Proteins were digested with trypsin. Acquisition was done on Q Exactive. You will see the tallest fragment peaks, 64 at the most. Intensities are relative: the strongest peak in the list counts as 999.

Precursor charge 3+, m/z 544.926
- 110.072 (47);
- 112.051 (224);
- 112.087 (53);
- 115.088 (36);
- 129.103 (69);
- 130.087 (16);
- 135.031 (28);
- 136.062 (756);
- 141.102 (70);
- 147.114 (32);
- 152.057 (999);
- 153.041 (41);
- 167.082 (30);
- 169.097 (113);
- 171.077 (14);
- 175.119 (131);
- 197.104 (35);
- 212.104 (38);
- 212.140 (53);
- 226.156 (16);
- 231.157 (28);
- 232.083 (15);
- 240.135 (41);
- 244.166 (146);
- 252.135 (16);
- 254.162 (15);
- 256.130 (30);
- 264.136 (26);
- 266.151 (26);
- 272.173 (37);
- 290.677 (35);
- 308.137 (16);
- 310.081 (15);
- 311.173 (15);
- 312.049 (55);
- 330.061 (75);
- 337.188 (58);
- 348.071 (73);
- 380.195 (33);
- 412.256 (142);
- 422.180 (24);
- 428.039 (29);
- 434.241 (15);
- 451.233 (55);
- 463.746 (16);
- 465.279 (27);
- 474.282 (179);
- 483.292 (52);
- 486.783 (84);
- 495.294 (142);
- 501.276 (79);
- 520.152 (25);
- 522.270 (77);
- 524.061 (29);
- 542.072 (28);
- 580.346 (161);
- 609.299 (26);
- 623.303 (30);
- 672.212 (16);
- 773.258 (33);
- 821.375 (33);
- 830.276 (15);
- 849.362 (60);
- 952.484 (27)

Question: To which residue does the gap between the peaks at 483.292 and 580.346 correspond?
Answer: Gap 97.054: proline (P), residue mass 97.053.

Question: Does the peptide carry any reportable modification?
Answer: Yes. To be listed: phosphorylation on T3.

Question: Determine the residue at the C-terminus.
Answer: Lysine, written K.

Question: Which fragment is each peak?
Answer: 129.103 -> y1-H2O, 130.087 -> y1-NH3, 147.114 -> y1, 212.104 -> b3-H3PO4, 226.156 -> y2-H2O, 244.166 -> y2, 290.677 -> y6++, 310.081 -> b3, 380.195 -> b5-H3PO4, 412.256 -> y4, 451.233 -> b6-H3PO4, 463.746 -> y10++, 483.292 -> y5, 522.270 -> b7-H3PO4, 580.346 -> y6, 609.299 -> b8-H3PO4

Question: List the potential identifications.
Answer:
1. AGT(ph)PAAASSSTAPAPAPK (0.95)